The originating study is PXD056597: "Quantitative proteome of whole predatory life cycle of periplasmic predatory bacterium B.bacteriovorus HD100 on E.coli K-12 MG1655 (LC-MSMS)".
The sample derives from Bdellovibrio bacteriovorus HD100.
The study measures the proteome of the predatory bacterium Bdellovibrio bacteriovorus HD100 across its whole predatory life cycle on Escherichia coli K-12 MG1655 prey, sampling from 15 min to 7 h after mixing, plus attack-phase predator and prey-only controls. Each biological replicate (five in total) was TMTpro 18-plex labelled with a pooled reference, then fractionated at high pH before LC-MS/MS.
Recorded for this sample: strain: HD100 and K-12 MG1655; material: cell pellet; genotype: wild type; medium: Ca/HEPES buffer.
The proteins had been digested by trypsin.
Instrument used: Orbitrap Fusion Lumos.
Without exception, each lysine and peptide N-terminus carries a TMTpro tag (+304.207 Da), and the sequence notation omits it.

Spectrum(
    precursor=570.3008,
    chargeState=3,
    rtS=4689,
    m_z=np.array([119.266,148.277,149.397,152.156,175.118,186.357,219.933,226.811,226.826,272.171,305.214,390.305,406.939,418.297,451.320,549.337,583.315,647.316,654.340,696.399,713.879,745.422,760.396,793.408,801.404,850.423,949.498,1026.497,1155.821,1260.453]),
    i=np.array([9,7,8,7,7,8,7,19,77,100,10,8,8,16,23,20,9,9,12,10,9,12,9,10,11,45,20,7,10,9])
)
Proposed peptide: LMEDGVLM(+15.99)IDPR
Match probability: 0.99
Modified residues: oxidation on M8 | Elemental formula: C67[13C]7H126N16[15N]2O23S2 | Calculated mass: 1707.8860 Da | Share of listed intensity explained: 53% | Cleavages seen: 8 of 11 | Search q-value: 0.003 | Organism: Bdellovibrio bacteriovorus | Measured neutral mass: 1707.881 Da
Marked peaks:
- y2, 272.171
- b5, 850.423
- b2, 549.337
- b6, 949.498
- b1, 418.297
- b4, 793.408
- tag ion, 305.214
- y6-CH4SO, 696.399
- y6, 760.396
- y5-CH4SO, 583.315
- y5, 647.316
- a1, 390.305
- y1, 175.118